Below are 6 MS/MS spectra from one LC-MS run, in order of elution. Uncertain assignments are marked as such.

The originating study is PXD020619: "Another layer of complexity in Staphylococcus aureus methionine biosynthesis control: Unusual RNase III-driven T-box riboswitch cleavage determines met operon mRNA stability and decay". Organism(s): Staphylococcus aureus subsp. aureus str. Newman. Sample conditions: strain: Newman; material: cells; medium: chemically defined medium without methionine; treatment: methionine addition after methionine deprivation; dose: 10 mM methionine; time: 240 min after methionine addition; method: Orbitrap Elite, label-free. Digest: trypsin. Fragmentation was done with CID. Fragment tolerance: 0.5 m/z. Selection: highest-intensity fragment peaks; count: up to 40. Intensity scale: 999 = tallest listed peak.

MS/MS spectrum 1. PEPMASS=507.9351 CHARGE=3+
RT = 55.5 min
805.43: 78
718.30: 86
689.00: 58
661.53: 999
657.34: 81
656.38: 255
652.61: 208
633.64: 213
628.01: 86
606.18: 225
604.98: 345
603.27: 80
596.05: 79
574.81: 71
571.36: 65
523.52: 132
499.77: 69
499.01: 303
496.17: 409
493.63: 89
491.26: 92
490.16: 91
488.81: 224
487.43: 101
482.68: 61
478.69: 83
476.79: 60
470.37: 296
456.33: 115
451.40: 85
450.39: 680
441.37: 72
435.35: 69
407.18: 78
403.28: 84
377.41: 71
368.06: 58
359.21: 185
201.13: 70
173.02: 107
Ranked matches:
- SILSQKDELTTMR - 0.75
Explained peaks:
* 407.18 = y3 +TMR
* 604.98 = y10^2+
* 661.53 = y11^2+ +L
* 441.37 = y11^3+
* 718.30 = y12^2+ +I
* 201.13 = b2 +SI
* 490.16 = y4-H2O
* 491.26 = y4-NH3
* 603.27 = y5-H2O
* 499.01 = b9-H2O^2+
* 173.02 = a2

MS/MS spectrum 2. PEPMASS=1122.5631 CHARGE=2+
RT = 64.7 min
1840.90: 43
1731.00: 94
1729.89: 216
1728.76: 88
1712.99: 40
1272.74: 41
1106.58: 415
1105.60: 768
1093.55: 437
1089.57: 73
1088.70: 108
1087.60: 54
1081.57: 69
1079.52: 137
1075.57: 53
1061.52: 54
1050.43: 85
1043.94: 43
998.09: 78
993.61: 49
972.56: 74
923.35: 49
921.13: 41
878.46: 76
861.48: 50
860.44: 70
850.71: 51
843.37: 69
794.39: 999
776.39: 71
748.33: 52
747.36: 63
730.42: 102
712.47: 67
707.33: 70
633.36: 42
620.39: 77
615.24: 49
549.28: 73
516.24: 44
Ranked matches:
- SYHQPNDTTLDIELKDNIK - 0.85
Explained peaks:
* 730.42 = y6
* 972.56 = y8 +IE
* 1087.60 = y9 +D
* 1728.76 = y15
* 1079.52 = y18^2+ +YHQ
* 516.24 = b4
* 1272.74 = b11
* 878.46 = b15^2+
* 712.47 = y6-H2O

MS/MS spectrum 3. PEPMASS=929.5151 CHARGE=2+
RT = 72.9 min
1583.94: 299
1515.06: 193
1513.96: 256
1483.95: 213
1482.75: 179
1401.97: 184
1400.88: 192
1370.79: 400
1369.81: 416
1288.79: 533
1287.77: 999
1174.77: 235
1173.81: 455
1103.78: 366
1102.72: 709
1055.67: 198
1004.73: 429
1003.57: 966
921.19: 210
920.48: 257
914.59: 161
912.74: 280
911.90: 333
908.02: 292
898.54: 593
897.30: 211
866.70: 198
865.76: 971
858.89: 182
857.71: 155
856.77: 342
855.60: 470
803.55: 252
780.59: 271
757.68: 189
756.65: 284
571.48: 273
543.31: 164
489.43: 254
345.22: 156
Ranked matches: unidentified

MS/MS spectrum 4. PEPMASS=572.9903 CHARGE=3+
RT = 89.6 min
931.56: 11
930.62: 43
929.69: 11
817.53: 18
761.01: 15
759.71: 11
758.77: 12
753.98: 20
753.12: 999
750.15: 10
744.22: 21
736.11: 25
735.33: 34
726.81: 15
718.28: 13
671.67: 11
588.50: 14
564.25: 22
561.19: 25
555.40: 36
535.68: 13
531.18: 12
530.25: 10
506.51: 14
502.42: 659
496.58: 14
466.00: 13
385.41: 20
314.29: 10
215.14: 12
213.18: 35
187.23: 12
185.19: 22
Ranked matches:
- VLPIKNDSDFGLLTGK - 0.75
Explained peaks:
* 735.33 = y7
* 753.12 = y14^2+
* 502.42 = y14^3+
* 213.18 = b2 +VL
* 185.19 = a2

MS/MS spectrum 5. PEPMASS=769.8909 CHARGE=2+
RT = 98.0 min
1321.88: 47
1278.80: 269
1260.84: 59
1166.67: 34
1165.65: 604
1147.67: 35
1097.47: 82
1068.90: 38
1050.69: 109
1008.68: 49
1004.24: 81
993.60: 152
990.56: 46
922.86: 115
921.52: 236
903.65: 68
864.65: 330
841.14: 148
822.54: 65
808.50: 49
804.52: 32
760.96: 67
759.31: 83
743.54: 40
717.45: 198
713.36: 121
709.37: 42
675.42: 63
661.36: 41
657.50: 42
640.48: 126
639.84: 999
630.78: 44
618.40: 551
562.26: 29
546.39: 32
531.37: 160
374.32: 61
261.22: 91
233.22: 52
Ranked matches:
- ATSGATGEEFEALKK - 0.60
Explained peaks:
* 864.65 = y7
* 993.60 = y8 +E
* 1050.69 = y9 +G
* 640.48 = y12^2+ +GAT
* 546.39 = b7
* 675.42 = b8 +E
* 804.52 = b9 +E
* 717.45 = y6-H2O
* 657.50 = b8-H2O
* 760.96 = prec-H2O^2+

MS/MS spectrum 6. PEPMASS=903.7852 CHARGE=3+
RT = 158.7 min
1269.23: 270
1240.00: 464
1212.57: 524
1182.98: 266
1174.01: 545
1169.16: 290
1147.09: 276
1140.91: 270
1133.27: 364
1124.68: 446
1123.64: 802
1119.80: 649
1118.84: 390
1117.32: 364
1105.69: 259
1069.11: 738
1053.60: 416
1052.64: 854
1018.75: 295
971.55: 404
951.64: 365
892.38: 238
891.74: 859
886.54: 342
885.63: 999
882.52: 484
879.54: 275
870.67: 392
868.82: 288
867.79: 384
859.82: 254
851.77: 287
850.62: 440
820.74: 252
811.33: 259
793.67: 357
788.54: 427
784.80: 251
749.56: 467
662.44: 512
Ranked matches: unidentified